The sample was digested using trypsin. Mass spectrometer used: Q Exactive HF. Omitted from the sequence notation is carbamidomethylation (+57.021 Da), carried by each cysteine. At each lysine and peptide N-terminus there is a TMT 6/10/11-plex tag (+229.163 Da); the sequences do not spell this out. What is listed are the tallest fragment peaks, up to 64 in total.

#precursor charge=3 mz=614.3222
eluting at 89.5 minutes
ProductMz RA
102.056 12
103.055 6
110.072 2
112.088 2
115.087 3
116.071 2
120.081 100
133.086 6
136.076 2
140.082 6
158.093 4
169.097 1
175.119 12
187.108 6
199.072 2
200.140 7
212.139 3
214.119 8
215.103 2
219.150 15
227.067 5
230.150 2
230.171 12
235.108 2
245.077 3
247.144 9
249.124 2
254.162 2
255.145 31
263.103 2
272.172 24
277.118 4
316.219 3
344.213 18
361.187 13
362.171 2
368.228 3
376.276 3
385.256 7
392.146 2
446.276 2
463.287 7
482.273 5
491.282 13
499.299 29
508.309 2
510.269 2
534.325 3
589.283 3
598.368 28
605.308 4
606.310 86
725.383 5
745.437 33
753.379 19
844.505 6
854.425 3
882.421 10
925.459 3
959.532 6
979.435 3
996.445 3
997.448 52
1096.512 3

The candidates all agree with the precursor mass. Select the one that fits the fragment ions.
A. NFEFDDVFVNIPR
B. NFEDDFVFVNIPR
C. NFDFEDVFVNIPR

The answer is C.

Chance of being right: 0.99
Interpreted peaks:
102.06,immonium E
112.09,immonium R-NH3
120.08,immonium F
158.09,y1-NH3
175.12,y1
187.11,int DV-CO
214.12,int VN
215.10,int DV
219.15,int VF-CO
227.07,int ED-H2O
230.17,cleaved tag
235.11,int FD-CO
245.08,int ED
247.14,int VF
249.12,int FE-CO
254.16,y2-H2O
255.15,y2-NH3
263.10,int FD
272.17,y2
277.12,int FE
316.22,a1
344.21,b1
361.19,int FVN
362.17,int DVF
368.23,y3-NH3
385.26,y3
392.15,int DFE
463.29,a2
482.27,y4-NH3
491.28,b2
499.30,y4
589.28,b3-NH3
598.37,y5
606.31,b3
725.38,a4
745.44,y6
753.38,b4
844.51,y7
854.43,a5
882.42,b5
959.53,y8
979.44,b6-H2O
997.45,b6
1096.51,b7